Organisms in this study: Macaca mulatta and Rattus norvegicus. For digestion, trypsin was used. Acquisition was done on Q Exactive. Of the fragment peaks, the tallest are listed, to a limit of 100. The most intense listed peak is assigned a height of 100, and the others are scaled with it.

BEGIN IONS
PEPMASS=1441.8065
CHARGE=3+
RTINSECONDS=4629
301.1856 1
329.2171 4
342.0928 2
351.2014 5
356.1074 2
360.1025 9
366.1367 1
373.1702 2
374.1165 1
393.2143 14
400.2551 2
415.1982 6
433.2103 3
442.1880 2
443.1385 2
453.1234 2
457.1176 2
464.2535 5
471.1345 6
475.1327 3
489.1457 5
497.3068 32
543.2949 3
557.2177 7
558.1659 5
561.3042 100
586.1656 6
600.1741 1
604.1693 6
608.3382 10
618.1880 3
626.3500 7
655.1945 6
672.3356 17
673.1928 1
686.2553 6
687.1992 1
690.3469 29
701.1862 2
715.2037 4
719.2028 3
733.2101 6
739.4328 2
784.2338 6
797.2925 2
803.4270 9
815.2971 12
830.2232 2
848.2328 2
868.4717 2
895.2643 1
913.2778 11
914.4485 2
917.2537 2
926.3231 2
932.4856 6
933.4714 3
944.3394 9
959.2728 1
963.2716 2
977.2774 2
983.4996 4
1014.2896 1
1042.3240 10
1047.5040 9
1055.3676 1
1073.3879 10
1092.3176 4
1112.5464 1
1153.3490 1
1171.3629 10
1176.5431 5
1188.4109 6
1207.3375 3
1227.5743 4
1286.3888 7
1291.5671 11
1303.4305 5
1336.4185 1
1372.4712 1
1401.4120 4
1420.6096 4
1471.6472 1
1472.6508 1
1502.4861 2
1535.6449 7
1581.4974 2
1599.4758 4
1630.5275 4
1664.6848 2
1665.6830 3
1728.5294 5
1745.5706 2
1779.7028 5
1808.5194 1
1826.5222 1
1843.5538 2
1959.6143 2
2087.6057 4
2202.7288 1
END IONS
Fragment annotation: y3-CH4SO (329.2171), internal EDD-H2O (342.0928), internal DEE-H2O (356.1074), internal EDD (360.1025), b3 (373.1702), internal DEE (374.1165), y3 (393.2143), y4-CH4SO (400.2551), internal PAVM(+15.99) (415.1982), b4-H3PO4 (442.1880), y4 (464.2535), internal DDED (475.1327), internal EEDD (489.1457), y5-CH4SO (497.3068), b5-H3PO4 (557.2177), y5 (561.3042), y6-CH4SO (626.3500), b5 (655.1945), y6-H2O (672.3356), b6-H3PO4 (686.2553), y6 (690.3469), y7-CH4SO (739.4328), b6 (784.2338), y7 (803.4270), b7-H3PO4 (815.2971), y8-CH4SO (868.4717), b7-H2O (895.2643), b7 (913.2778), b8-H3PO4 (944.3394), y9-CH4SO (983.4996), b8 (1042.3240), y9 (1047.5040), b9-H3PO4 (1073.3879), y10-CH4SO (1112.5464), b9-H2O (1153.3490), b9 (1171.3629), y10 (1176.5431), b10-H3PO4 (1188.4109), y11-CH4SO (1227.5743), b10 (1286.3888), y11 (1291.5671), b11-H3PO4 (1303.4305), b11 (1401.4120), y12 (1420.6096), y13-CH4SO (1471.6472), y13-CH4SO M+1 (1472.6508), y13 (1535.6449), b13-H3PO4 (1599.4758), y14 (1664.6848), y14 M+1 (1665.6830), b14-H3PO4 (1728.5294), y15 (1779.7028), b15-H3PO4 (1843.5538), b17-H3PO4 (2087.6057)
Best match: KEDS(+79.97)DEEEEDDS(+79.97)EEDDEDDEDEDEDEDEIEPAVM(+15.99)K - confident
Mods: phosphorylation on S4, phosphorylation on S12 and oxidation on M34
Formula: C160H237N37O97P2S
Theoretical neutral mass: 4322.3946 Da
Measured neutral mass: 4322.398 Da